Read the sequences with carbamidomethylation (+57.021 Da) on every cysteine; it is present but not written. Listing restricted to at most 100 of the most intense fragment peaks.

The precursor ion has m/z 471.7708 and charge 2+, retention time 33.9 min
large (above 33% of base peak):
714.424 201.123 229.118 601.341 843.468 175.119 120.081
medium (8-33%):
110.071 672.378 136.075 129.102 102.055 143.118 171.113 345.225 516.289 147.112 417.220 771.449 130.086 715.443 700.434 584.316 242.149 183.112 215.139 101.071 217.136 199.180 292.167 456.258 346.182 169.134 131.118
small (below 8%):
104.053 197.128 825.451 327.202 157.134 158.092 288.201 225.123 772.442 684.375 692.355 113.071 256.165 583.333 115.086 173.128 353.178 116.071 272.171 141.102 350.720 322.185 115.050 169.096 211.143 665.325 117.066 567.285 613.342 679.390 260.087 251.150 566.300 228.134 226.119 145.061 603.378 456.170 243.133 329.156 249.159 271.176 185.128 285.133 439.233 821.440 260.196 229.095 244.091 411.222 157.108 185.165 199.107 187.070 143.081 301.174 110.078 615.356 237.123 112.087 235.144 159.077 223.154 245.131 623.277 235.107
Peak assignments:
mz,ion
101.071,imm. Q
102.055,imm. E
112.087,imm. R-NH3
157.108,y1-H2O
158.092,y1-NH3
175.119,y1
201.123,a2
229.118,b2
271.176,y2-NH3
288.201,y2
301.174,y5²⁺
345.225,y3
456.258,y4-NH3
584.316,y5-NH3
601.341,y5
714.424,y6
825.451,y7-H2O
843.468,y7
Assignment: VELQQGLR - confident
Formula: C40H71N13O13
Calculated mass: 941.5294 Da
Error: -2.5 ppm
Explained intensity: 43%
Bond coverage: 6 of 7
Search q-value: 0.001
From protein: Small ribosomal subunit protein mS27 (MRPS27, Q92552)
Protein's organism: Homo sapiens
Observed mass: 941.527 Da

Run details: The sample was prepared from Homo sapiens. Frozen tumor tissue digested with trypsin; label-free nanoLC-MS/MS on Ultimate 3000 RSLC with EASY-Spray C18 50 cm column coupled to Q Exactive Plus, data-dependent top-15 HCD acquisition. Recorded for this sample: material: tumor tissue; clinical group: adamantinomatous craniopharyngioma. Protein cleavage by trypsin. How were the spectra acquired? On Q Exactive Plus, using HCD.